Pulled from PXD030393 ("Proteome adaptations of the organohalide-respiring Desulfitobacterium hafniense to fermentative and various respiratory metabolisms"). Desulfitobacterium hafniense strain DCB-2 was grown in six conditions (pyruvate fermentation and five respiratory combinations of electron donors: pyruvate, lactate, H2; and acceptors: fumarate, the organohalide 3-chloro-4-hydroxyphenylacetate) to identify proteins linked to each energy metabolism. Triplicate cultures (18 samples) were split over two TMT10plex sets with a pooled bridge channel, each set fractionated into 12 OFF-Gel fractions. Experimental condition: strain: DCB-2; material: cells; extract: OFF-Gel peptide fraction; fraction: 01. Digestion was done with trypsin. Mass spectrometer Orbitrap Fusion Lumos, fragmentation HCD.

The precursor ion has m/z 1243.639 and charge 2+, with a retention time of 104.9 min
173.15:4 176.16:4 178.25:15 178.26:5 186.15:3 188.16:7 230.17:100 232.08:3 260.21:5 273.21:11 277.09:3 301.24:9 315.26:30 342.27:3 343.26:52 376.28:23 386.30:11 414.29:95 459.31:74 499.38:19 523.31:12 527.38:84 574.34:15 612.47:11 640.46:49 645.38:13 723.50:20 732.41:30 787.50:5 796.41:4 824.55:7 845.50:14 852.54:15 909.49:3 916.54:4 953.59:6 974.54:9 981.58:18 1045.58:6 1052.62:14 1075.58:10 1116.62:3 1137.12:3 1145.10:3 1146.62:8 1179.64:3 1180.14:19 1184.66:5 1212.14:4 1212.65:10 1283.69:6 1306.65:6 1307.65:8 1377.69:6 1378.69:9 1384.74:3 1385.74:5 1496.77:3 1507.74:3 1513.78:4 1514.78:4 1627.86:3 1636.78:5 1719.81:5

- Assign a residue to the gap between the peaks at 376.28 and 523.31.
  The separation is 147.03, consistent with methionine (M) with oxidation at residue mass 147.04.

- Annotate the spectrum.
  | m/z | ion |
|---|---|
| 376.28 | y1 |
| 523.31 | y2 |
| 796.41 | y5 |
| 909.49 | y6 |
| 343.26 | b1 |
| 414.29 | b2 |
| 527.38 | b3 |
| 640.46 | b4 |
| 787.50 | b5 |
| 916.54 | b6 |
| 1045.58 | b7 |
| 1116.62 | b8 |
| 459.31 | y2-CH4SO |
| 574.34 | y3-CH4SO |
| 645.38 | y4-CH4SO |
| 732.41 | y5-CH4SO |
| 845.50 | y6-CH4SO |
| 974.54 | y7-CH4SO |
| 1075.58 | y8-CH4SO |
| 1146.62 | y9-CH4SO |
| 1306.65 | y10-CH4SO |
| 1377.69 | y11-CH4SO |
| 723.50 | b5-CH4SO |
| 852.54 | b6-CH4SO |
| 981.58 | b7-CH4SO |
| 1052.62 | b8-CH4SO |
| 1212.65 | b9-CH4SO |
| 1283.69 | b10-CH4SO |
| 1384.74 | b11-CH4SO |
| 1513.78 | b12-CH4SO |
| 315.26 | a1 |
| 386.30 | a2 |
| 499.38 | a3 |
| 612.47 | a4 |
| 232.08 | internal AC[Carbamidomethyl] |
| 277.09 | internal M[Oxidation]E |
| 230.17 | whole tag |
| 1307.65 | y10-CH4SO isotope |
| 1378.69 | y11-CH4SO isotope |
| 1385.74 | b11-CH4SO isotope |
| 1514.78 | b12-CH4SO isotope |

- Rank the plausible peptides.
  {"[TMT6plex]-LALLM[Oxidation]EEAC[Carbamidomethyl]ATEISADM[Oxidation]K[TMT6plex]": "99%"}

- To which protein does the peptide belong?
  Pyruvate:ferredoxin oxidoreductase (Dhaf_0054, B8FY18), residues 892 to 909.

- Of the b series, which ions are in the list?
  b1, b2, b3, b4, b5, b6, b7 and b8.